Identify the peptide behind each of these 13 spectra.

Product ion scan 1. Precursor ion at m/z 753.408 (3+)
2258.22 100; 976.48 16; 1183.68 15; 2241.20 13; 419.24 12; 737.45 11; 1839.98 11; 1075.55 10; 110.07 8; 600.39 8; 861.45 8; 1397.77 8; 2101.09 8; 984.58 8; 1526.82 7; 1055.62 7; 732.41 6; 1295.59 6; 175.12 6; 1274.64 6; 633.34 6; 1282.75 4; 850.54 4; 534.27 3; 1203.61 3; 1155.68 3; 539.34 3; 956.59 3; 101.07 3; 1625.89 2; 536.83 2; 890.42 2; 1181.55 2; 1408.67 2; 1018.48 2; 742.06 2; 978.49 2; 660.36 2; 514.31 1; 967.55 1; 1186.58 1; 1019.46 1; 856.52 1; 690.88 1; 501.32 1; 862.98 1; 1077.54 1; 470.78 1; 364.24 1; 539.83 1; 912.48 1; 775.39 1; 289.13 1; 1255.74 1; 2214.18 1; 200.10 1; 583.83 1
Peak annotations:
y1+: 175.12
y3+: 419.24
y4+: 534.27
y5+: 633.34
y6+: 732.41
y7+: 861.45
y8+: 976.48
y9+: 1075.55
y10+: 1203.61
y11+: 1274.64
b5+: 856.52
b6+: 984.58
b7+: 1055.62
b8+: 1183.68
b9+: 1282.75
b10+: 1397.77
b11+: 1526.82
b12+: 1625.89
b13++: 862.98
b14+: 1839.98
y2-NH3+: 289.13
y10-NH3+: 1186.58
b6-NH3+: 967.55
b8-NH3++: 583.83
b10-NH3++: 690.88
a6+: 956.59
a8+: 1155.68
precursor+: 2258.22
QA internal: 200.10
immonium Q: 101.07
Top hit: (+229.16)-RLQQTQAQVDEVVDIMR
Conf.: 99%
Molecular formula: C92[13C]4H165N28[15N]O31S; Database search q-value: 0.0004; Taxon: Mus musculus; Stretches of unproven order: R1-T5, I15-M16

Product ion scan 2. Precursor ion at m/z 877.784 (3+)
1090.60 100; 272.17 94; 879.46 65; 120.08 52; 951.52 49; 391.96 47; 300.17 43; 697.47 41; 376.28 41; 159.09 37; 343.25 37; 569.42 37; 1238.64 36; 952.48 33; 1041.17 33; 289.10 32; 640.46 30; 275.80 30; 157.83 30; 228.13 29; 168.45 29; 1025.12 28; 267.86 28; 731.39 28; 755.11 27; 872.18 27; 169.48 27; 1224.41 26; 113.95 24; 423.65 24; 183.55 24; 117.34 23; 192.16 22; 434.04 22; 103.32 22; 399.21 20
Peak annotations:
y1+: 376.28
y5+: 879.46
b1+: 343.25
b3+: 569.42
b4+: 640.46
b5+: 697.47
b8+: 1090.60
immonium F: 120.08
immonium W: 159.09
Top hit: (+229.16)-LLLAGYDDFNC(+71.04)NIWDAMK(+229.16)
Conf.: 90%
Molecular formula: C114[13C]8H185N25[15N]2O33S2; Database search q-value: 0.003; Taxon: Mus musculus; Stretches of unproven order: Y6-D8, F9-I13, W14-M17

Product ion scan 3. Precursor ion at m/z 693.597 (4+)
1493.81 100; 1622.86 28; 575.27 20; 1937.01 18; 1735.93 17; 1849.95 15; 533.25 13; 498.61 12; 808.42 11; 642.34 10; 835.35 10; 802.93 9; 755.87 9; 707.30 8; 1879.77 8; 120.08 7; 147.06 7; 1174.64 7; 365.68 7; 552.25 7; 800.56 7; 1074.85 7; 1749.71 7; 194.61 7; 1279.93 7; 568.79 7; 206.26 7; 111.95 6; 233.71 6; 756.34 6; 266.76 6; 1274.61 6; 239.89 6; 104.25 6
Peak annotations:
y10++: 642.34
y12+: 1493.81
y12+++: 498.61
y13+: 1622.86
y14+: 1735.93
y15+: 1849.95
y16+: 1937.01
b2+: 533.25
b3+: 707.30
b4+: 835.35
y13-H2O++: 802.93
immonium F: 120.08
Top hit: (+229.16)-EC(+71.04)C(+71.04)QSNLEPLFEGYIETLRR
Conf.: 90%
Molecular formula: C117[13C]4H192N31[15N]O38S2; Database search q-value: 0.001; Stretches of unproven order: E1-C2, P9-L10, F11-R20

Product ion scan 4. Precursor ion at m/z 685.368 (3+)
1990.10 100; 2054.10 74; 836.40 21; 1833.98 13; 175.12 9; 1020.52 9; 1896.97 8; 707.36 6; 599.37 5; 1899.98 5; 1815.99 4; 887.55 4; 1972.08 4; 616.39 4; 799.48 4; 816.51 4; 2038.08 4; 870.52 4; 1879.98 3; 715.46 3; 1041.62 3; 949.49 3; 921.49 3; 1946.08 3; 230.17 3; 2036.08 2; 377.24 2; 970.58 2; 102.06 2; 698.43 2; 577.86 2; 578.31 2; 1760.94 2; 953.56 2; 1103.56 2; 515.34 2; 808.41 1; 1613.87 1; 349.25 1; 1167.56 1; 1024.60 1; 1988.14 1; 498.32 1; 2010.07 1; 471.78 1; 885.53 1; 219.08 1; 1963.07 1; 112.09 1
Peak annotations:
y1+: 175.12
y4+: 515.34
y5+: 616.39
y6+: 715.46
y7+: 816.51
y8+: 887.55
b1+: 377.24
b3+: 578.31
b4+: 707.36
b5+: 836.40
b6+: 949.49
b7+: 1020.52
b8+: 1167.56
b15+: 1879.98
y4-NH3+: 498.32
y5-NH3+: 599.37
y6-NH3+: 698.43
y7-NH3+: 799.48
y8-NH3+: 870.52
y9-CH4SO+: 970.58
y10-CH4SO+: 1041.62
y15-CH4SO+: 1613.87
b8-CH4SO+: 1103.56
b15-CH4SO+: 1815.99
a1+: 349.25
a6+: 921.49
precursor+: 2054.10
immonium E: 102.06
immonium R-NH3: 112.09
tag ion: 230.17
Top hit: (+229.16)-FSNEEIAM(+15.99)ATVTALRR
Conf.: 99%
Molecular formula: C85[13C]4H149N24[15N]O28S; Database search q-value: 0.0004; Stretches of unproven order: S2-N3, A13-R15

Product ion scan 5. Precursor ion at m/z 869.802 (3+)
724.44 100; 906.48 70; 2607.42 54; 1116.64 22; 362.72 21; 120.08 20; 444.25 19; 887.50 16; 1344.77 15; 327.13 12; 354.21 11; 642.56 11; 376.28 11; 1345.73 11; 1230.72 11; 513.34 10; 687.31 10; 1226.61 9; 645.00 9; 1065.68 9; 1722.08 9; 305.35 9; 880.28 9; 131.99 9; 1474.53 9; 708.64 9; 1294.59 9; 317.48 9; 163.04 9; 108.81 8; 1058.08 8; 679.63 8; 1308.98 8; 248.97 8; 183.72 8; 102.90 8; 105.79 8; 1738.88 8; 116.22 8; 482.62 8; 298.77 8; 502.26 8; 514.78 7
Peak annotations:
y1+: 376.28
y2+: 513.34
y4+: 724.44
y4++: 362.72
y5+: 887.50
y5++: 444.25
b6+: 906.48
b8+: 1116.64
y4-NH3++: 354.21
precursor+: 2607.42
immonium F: 120.08
Top hit: (+229.16)-LGTEEFPLIDQTFYPNHK(+229.16)
Conf.: 90%
Molecular formula: C116[13C]8H185N25[15N]2O34; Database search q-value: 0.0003; Taxon: Mus musculus; Stretches of unproven order: L1-F6, P7-L8, I9-F13, P15-N16

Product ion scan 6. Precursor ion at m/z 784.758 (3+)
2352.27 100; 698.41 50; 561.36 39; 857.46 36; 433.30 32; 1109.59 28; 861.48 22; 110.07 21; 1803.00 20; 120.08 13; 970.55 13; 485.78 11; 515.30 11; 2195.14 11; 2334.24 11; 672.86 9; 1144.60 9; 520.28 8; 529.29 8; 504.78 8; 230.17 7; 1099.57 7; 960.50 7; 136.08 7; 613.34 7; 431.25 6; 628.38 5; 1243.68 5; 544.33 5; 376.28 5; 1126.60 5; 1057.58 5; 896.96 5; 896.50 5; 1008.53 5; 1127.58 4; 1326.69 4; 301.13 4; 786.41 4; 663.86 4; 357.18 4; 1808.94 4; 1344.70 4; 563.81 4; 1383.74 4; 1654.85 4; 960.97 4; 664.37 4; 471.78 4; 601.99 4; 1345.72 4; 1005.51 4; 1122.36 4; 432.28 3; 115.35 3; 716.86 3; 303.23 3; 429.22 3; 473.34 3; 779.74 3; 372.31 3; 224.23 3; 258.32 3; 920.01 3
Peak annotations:
y1+: 376.28
y2+: 433.30
y3+: 561.36
y4+: 698.41
y5+: 861.48
y5++: 431.25
y6+: 1008.53
y6++: 504.78
y7+: 1109.59
y17++: 1005.51
b3+: 515.30
b4+: 628.38
b7+: 857.46
b8+: 970.55
b9+: 1057.58
b10+: 1144.60
b11+: 1243.68
b12+: 1344.70
b14+: 1654.85
b16++: 960.50
y3-NH3+: 544.33
b10-H2O+: 1126.60
b12-H2O+: 1326.69
precursor+: 2352.27
YH internal: 301.13
immonium H: 110.07
immonium F: 120.08
immonium Y: 136.08
tag ion: 230.17
Top hit: (+229.16)-LGDLGGDISSVTFYHQGK(+229.16)
Conf.: 99%
Molecular formula: C100[13C]8H168N24[15N]2O32; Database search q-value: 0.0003; Taxon: Mus musculus; Stretches of unproven order: G2-D3, G5-D7

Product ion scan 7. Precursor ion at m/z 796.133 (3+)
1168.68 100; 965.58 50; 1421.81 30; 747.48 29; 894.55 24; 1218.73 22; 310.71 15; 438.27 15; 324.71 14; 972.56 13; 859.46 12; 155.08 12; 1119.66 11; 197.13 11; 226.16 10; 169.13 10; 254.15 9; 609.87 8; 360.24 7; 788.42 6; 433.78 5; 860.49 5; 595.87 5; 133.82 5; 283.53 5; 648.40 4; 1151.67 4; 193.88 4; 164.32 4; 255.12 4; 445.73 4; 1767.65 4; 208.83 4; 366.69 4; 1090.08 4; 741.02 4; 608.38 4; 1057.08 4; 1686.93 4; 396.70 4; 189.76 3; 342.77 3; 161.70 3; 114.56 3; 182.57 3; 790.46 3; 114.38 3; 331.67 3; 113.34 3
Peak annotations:
y7+: 788.42
y8+: 859.46
y9+: 972.56
y11+: 1168.68
y14+: 1421.81
b2+: 438.27
b4+: 648.40
b4++: 324.71
b5+: 747.48
b6+: 894.55
b7+: 965.58
b9+: 1119.66
b10+: 1218.73
b10++: 609.87
y11-NH3+: 1151.67
precursor-NH3+++: 790.46
PG internal: 155.08
VP-CO internal: 169.13
VP internal: 197.13
PGV internal: 254.15
PVIAQV internal: 608.38
Top hit: (+229.16)-AHPLVFAPGVPVIAQVVGTER
Conf.: 99%
Molecular formula: C108[13C]4H181N28[15N]O28; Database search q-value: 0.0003; Taxon: Mus musculus; Stretches of unproven order: A1-H2, P3-L4, P8-G9, P11-V12, Q15-R21

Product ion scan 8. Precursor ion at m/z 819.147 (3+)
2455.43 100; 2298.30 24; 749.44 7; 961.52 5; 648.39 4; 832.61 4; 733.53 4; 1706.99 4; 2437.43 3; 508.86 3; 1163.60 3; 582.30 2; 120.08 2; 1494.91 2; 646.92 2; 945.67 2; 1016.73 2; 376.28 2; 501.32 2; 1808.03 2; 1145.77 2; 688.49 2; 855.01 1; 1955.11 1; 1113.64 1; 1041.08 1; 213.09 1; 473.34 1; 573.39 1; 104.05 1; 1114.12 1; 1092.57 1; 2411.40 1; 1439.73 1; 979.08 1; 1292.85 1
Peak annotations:
y1+: 376.28
y2+: 733.53
y3+: 832.61
y4+: 945.67
y4++: 473.34
y5+: 1016.73
y5++: 508.86
y6+: 1145.77
y6++: 573.39
y7+: 1292.85
y7++: 646.92
y9+: 1494.91
y11+: 1706.99
y12+: 1808.03
y13+: 1955.11
b3+: 501.32
b4+: 648.39
b5+: 749.44
b7+: 961.52
b8+: 1092.57
b9+: 1163.60
b11+: 1439.73
precursor+: 2455.43
immonium M: 104.05
immonium F: 120.08
Top hit: (+229.16)-TGLFTPDMAFEAIVK(+229.16)K(+229.16)
Conf.: 99%
Molecular formula: C106[13C]12H190N21[15N]3O29S; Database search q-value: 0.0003; Stretches of unproven order: T1-L3, P6-D7

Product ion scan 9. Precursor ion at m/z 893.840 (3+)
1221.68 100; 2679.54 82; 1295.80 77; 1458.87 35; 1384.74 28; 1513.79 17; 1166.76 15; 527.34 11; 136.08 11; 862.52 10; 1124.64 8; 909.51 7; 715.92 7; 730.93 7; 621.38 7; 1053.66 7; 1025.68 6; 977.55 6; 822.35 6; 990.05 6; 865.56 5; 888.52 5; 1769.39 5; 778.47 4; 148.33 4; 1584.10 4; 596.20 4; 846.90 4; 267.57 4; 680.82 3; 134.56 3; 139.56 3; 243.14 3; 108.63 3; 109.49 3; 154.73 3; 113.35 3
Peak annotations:
y5+: 621.38
y7+: 862.52
y8+: 977.55
y10+: 1221.68
y11+: 1384.74
y12+: 1513.79
b8+: 1053.66
b8++: 527.34
b9+: 1166.76
b10+: 1295.80
b11+: 1458.87
b12++: 778.47
b14++: 909.51
a8+: 1025.68
precursor+: 2679.54
IE internal: 243.14
immonium Y: 136.08
Top hit: (+229.16)-VRVPTTGIIEYPFDLQSVIFR
Conf.: 90%
Molecular formula: C123[13C]4H200N29[15N]O33; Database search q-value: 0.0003; Taxon: Mus musculus; Stretches of unproven order: V1-I8, L15-Q16, S17-R21

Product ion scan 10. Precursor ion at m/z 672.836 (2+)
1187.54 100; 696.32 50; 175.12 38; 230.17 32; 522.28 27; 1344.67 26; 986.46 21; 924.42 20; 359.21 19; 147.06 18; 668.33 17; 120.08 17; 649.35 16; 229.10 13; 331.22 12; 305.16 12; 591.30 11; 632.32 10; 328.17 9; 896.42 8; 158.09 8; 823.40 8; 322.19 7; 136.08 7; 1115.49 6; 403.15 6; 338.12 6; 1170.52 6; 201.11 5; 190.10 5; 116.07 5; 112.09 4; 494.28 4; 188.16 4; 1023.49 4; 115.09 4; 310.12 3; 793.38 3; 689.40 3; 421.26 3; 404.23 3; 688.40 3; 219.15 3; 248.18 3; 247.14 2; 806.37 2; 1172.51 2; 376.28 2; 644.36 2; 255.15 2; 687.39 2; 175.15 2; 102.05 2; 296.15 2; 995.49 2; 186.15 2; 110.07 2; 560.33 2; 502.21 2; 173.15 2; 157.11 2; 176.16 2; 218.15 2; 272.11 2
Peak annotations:
y1+: 175.12
y2+: 322.19
y3+: 421.26
y5+: 649.35
y6+: 823.40
y7+: 986.46
b1+: 359.21
b2+: 522.28
b3+: 696.32
b4+: 793.38
b5+: 924.42
b6+: 1023.49
y1-H2O+: 157.11
y1-NH3+: 158.09
y2-NH3+: 305.16
y3-NH3+: 404.23
y5-NH3+: 632.32
y6-NH3+: 806.37
a1+: 331.22
a2+: 494.28
a3+: 668.33
a5+: 896.42
a6+: 995.49
precursor+: 1344.67
PM-CO internal: 201.11
VF-CO internal: 219.15
PM internal: 229.10
VF internal: 247.14
C(+71.04)P internal: 272.11
YC(+71.04)-CO internal: 310.12
PMV internal: 328.17
YC(+71.04) internal: 338.12
C(+71.04)PM internal: 403.15
C(+71.04)PMV internal: 502.21
immonium E: 102.05
immonium R-NH3: 112.09
immonium F: 120.08
immonium Y: 136.08
tag ion: 230.17
Top hit: (+229.16)-EYC(+71.04)PMVFR
Conf.: 99%
Molecular formula: C58[13C]4H94N13[15N]O15S2; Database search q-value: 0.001; Stretches of unproven order: none

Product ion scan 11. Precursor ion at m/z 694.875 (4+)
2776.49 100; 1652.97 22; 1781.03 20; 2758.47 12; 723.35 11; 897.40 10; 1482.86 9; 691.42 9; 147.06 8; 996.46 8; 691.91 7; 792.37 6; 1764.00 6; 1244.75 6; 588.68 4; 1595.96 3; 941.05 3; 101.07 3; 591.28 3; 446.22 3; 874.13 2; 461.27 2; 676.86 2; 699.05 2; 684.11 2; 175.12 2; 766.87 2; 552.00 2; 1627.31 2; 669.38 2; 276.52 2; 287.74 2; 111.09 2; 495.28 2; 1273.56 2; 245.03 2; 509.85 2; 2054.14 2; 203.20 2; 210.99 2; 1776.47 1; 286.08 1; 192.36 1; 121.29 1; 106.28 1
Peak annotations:
y1+: 175.12
y9+: 1244.75
y10++: 691.42
y10+++: 461.27
y11+: 1482.86
y12+: 1595.96
y13+: 1652.97
y14+: 1781.03
y16+: 2054.14
b4+: 723.35
b5+: 897.40
b6+: 996.46
b11++: 766.87
y14-NH3+: 1764.00
precursor+: 2776.49
immonium Q: 101.07
Top hit: (+229.16)-YNTDC(+71.04)VQGLTHSK(+229.16)AQEILAR
Conf.: 90%
Molecular formula: C114[13C]8H200N32[15N]2O37S; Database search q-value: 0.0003; Taxon: Mus musculus; Stretches of unproven order: Y1-D4, S12-A19

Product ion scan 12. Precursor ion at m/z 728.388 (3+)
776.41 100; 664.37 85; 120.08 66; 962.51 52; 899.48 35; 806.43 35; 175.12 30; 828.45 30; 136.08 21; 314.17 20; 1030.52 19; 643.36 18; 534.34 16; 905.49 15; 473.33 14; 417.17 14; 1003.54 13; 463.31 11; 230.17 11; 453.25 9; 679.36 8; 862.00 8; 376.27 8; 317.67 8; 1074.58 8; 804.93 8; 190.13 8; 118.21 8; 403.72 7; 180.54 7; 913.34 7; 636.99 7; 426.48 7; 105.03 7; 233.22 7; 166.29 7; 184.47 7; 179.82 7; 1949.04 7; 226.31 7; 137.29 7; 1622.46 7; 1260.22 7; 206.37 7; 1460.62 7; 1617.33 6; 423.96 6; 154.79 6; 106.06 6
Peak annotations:
y1+: 175.12
y5+: 679.36
y6+: 776.41
y8+: 1003.54
y9+: 1074.58
b4+: 643.36
b5+: 806.43
b6+: 905.49
b7+: 962.51
LPNQ internal: 453.25
immonium F: 120.08
immonium Y: 136.08
tag ion: 230.17
Top hit: (+229.16)-NLEGYVGFANLPNQVYR
Conf.: 99%
Molecular formula: C97[13C]4H152N25[15N]O28; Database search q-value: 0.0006; Taxon: Mus musculus; Stretches of unproven order: N1-G4, N10-L11, N13-Y16

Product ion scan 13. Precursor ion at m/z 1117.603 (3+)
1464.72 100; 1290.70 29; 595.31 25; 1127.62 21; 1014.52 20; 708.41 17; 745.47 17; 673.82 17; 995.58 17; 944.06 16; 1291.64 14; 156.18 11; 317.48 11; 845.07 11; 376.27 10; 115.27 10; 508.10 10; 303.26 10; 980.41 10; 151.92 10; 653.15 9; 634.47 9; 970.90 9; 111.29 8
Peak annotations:
y1+: 376.27
y5+: 745.47
y7+: 995.58
y16++: 944.06
b7+: 1014.52
b8+: 1127.62
b9+: 1290.70
b10+: 1464.72
PPETAV internal: 595.31
Top hit: (+229.16)-EAILNDEIYC(+71.04)PPETAVLLASYAVQAK(+229.16)
Conf.: 90%
Molecular formula: C146[13C]8H246N32[15N]2O46S; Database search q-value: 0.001; Taxon: Mus musculus; Stretches of unproven order: E1-E7, P11-A19, S20-Y21, A22-A25

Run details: Species of origin: Mus musculus. The study asks how loss of fatty acid 2-hydroxylase (FA2H), the cause of spastic paraplegia 35, changes the protein make-up of central nervous system myelin. Brain myelin from wild-type and FA2H knockout mice aged 6, 13 and 17 months was compared by TMT-labelled quantitative proteomics. Myelin purified from brain by sucrose gradient; acetone precipitation, DTT reduction, acrylamide alkylation, trypsin digestion, TMTsixplex labelling, OFFGEL fractionation (12 fractions), StageTip desalting; Easy-nLC C18 60 min gradient, Orbitrap Velos HCD top10. Digest: trypsin. The peptides were measured on LTQ Orbitrap Velos. Multiply charged fragments may be listed at their singly charged m/z, since the data were charge-deconvoluted.